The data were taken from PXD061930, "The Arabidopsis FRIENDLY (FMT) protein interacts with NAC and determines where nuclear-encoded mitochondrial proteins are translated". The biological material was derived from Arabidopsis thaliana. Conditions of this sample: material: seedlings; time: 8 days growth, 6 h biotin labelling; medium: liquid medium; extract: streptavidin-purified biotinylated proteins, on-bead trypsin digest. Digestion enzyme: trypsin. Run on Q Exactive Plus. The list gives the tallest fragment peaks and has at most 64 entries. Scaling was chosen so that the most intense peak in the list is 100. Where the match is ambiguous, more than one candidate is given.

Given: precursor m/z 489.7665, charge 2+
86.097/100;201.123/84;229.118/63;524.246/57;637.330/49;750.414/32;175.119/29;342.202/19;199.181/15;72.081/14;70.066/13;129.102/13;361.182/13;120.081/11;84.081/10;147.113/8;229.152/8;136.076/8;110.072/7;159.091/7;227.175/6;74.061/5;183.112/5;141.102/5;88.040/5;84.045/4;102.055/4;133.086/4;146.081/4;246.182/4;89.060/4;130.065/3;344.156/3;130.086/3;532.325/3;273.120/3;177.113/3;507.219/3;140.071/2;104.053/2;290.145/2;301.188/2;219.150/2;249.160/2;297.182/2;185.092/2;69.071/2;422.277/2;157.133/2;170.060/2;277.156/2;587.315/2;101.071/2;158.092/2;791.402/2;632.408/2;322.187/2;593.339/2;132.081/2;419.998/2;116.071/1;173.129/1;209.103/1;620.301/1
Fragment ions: 175.119 (y1), 290.145 (y2), 361.182 (y3), 524.246 (y4), 637.330 (y5), 750.414 (y6), 229.118 (b2), 342.202 (b3), 158.092 (y1-NH3), 273.120 (y2-NH3), 344.156 (y3-NH3), 507.219 (y4-NH3), 620.301 (y5-NH3), 88.040 (a1), 201.123 (a2), 199.181 (internal LL-CO), 227.175 (internal LL), 249.160 (internal LY-CO), 277.156 (internal LY), 86.097 (imm. L/I), 136.076 (imm. Y)
Likeliest peptide: DLLLYADR (very high, 99%)
Calculated mass: 977.5182 Da; Intensity explained: 73%; Cleavages seen: 6 of 7; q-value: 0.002; Neutral mass: 977.518 Da